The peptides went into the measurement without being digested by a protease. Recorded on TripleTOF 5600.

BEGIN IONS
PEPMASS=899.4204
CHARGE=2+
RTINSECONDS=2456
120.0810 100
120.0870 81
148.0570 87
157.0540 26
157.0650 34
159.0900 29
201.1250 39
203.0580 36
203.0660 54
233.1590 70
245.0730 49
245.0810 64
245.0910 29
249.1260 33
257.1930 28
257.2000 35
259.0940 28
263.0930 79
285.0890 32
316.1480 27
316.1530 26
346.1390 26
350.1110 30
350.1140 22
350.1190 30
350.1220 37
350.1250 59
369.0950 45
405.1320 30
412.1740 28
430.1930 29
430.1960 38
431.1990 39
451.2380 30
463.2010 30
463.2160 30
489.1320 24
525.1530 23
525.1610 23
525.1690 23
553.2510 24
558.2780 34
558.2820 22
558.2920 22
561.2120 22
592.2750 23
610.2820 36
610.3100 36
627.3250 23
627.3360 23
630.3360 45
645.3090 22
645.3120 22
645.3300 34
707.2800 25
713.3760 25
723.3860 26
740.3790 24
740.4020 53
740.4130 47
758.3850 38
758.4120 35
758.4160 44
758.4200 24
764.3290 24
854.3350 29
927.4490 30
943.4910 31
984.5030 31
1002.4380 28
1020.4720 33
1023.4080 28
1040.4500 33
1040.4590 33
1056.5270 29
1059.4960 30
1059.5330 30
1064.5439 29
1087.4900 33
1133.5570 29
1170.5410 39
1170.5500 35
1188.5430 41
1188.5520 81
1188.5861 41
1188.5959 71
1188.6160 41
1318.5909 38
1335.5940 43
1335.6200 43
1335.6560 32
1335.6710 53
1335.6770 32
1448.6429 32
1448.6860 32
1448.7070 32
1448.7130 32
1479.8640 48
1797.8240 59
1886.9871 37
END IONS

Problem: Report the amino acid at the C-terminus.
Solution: E = glutamate.

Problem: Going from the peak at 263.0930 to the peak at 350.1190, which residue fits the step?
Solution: Taking the difference yields 87.0260, in agreement with serine (S), residue mass 87.0320.

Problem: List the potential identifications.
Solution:
1) SDLNKSIWDEFISDE, 0.99

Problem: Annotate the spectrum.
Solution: y1 = 148.0570, y2 = 263.0930, y3 = 350.1190, y4 = 463.2010, y5 = 610.2820, y7 = 854.3350, y8 = 1040.4500, b2 = 203.0660, b3 = 316.1480, b4 = 430.1930, b5 = 558.2920, b6 = 645.3120, b7 = 758.4120, b9 = 1059.4960, b10 = 1188.5520, b11 = 1335.6200, b12 = 1448.7070, y2-H2O = 245.0730, y5-H2O = 592.2750, b4-H2O = 412.1740, b6-H2O = 627.3250, b7-H2O = 740.4020, b8-NH3 = 927.4490, b10-H2O = 1170.5410, b11-NH3 = 1318.5909, prec = 1797.8240, internal-FISD = 463.2160, immonium F = 120.0810, immonium W = 159.0900

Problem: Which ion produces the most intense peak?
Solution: The ion observed at m/z 120.0810 is immonium F. It represents the immonium ion of phenylalanine.